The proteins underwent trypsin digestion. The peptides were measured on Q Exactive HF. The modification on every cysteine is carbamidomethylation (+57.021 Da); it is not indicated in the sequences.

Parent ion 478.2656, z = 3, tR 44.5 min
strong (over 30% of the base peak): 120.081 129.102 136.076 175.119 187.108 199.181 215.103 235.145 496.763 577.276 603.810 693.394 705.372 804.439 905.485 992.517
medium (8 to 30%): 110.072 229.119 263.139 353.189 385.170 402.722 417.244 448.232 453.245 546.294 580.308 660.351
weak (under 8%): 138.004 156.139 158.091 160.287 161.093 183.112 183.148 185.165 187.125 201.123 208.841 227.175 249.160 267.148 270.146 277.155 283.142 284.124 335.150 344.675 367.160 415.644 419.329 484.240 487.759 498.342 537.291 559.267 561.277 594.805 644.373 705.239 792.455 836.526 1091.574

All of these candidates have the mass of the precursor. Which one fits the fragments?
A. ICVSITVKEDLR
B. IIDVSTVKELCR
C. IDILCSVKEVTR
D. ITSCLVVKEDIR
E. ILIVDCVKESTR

The peptide is IIDVSTVKELCR (B). Number of matched b and y ions: 2 for A, 17 for B, 5 for C, 2 for D and 4 for E.

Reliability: 99%
Peaks accounted for: y1 at 175.119, y2 at 335.150, y3 at 448.232, y4 at 577.276, y5 at 705.372, y5 2+ at 353.189, y6 at 804.439, y6 2+ at 402.722, y7 at 905.485, y7 2+ at 453.245, y8 at 992.517, y8 2+ at 496.763, y9 at 1091.574, y9 2+ at 546.294, y10 2+ at 603.810, y11 2+ at 660.351, b2 at 227.175, y1-NH3 at 158.091, y4-H2O at 559.267, y5-NH3 2+ at 344.675, y8-H2O 2+ at 487.759, y9-H2O 2+ at 537.291, y10-H2O 2+ at 594.805, a2 at 199.181, internal TV-H2O at 183.112, internal VS at 187.108, internal TV at 201.123, internal DV at 215.103, internal ID at 229.119